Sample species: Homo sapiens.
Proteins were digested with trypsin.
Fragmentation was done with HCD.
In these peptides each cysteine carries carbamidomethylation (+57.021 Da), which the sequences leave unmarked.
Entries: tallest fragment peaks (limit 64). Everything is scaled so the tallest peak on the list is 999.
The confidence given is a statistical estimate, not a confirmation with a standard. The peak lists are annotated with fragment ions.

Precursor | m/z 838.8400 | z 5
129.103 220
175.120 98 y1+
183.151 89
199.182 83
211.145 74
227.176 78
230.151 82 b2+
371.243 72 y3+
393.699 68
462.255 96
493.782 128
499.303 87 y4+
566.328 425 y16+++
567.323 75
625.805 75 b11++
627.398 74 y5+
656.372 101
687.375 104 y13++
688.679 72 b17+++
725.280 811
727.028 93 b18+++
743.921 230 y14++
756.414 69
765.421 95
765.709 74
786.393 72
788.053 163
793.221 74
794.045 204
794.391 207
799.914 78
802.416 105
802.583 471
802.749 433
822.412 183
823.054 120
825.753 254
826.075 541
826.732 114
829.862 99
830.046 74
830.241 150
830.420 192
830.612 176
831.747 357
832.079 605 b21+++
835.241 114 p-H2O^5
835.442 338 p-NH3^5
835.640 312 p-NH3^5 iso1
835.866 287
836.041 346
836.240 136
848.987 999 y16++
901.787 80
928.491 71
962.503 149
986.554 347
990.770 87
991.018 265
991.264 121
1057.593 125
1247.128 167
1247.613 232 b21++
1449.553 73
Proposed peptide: TKDHVFDNVGHLIRYHMDN[+0.9840]SLPIISSGSEVSLKQPVR - moderate, 75% or TKDHVFDN[+0.9840]VGHLIRYHMDNSLPIISSGSEVSLKQPVR - very weak, 10%
Same sequence; the site is what is uncertain.
Precursor neutral mass: 4189.164 Da